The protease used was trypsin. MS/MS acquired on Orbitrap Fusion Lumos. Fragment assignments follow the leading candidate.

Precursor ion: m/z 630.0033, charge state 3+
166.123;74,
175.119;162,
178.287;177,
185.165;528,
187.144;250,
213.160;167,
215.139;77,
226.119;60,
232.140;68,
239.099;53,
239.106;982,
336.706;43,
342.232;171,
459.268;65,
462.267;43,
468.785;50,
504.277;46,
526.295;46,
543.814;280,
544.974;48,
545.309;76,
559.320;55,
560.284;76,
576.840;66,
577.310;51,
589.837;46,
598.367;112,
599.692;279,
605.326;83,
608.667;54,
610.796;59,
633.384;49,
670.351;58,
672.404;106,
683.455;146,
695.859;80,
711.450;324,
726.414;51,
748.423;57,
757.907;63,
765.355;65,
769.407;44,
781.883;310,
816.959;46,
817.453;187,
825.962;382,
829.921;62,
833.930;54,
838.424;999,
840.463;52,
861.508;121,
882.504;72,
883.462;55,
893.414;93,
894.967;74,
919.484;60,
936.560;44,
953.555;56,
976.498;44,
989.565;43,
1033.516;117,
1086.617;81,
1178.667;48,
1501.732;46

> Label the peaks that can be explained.
175.119 is y1 +R | 504.277 is y4 +TID | 605.326 is y5 +T | 765.355 is y6 +C(cam) | 893.414 is y8 +GA | 695.859 is y12^2+ | 781.883 is y14^2+ +GD | 838.424 is y15^2+ +I | 894.967 is y16^2+ +I | 213.160 is b2 +VI | 882.504 is b8 | 185.165 is a2

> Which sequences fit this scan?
{"VIIGDRVEIGAC(cam)TTIDR": "99%"}

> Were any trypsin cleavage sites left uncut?
1, located after R6.

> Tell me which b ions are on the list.
b2 and b8.